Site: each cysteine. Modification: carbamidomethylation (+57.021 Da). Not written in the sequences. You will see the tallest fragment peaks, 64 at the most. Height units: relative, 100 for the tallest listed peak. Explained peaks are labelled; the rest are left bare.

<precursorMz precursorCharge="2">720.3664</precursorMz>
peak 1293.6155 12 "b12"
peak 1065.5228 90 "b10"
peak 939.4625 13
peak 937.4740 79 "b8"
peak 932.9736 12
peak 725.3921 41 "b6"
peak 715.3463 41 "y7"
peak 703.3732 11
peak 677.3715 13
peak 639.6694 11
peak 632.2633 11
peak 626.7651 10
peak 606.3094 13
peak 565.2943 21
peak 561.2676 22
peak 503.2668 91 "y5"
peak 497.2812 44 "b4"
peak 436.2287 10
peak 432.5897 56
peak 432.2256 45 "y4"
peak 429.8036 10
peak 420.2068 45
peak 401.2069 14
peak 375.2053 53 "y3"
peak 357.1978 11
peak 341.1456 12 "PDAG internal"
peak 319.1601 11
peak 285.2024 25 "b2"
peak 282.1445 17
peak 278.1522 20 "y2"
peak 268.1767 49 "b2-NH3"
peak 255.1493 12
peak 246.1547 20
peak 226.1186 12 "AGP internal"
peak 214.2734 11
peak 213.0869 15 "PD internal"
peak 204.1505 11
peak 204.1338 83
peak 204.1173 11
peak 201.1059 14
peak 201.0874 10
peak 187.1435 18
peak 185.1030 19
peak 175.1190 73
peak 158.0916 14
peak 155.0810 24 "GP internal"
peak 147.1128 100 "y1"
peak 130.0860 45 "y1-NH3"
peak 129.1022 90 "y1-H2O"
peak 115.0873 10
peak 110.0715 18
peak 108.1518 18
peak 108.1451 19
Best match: KRPDEVPDAGPMK
Confidence in the match: 0.99
Not ruled out: none found
Modifications: none | Calculated monoisotopic mass: 1438.7238 Da | Precursor error: -3.9 ppm | Intensity explained: 57% | Backbone bonds with an ion: 8 of 12 | Protein: Isoform 3 of Neuroplastin (Nptn, P97300-3) | Position in protein: 247-259 | Precursor neutral mass: 1438.718 Da | Residues the ladder does not order: K1-R2, P3-D4, E5-V6, P7-D8

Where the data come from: Material from Mus musculus was analysed. The study asks which hippocampal proteins change during kainate-induced epileptogenesis in mice, and how two putative antiepileptogenic drugs (PSD95BP and the iNOS inhibitor 1400W) modify these changes. Mice received kainic acid or water (control), then PSD95BP, 1400W or vehicle, with n=4 per group. Hippocampi were collected 7 days after status epilepticus for label-free proteomics. The sample: strain: C57BL/6J; material: hippocampus; time: 7 days after status epilepticus induction. Protein cleavage by trypsin. Spectra were acquired on Q Exactive.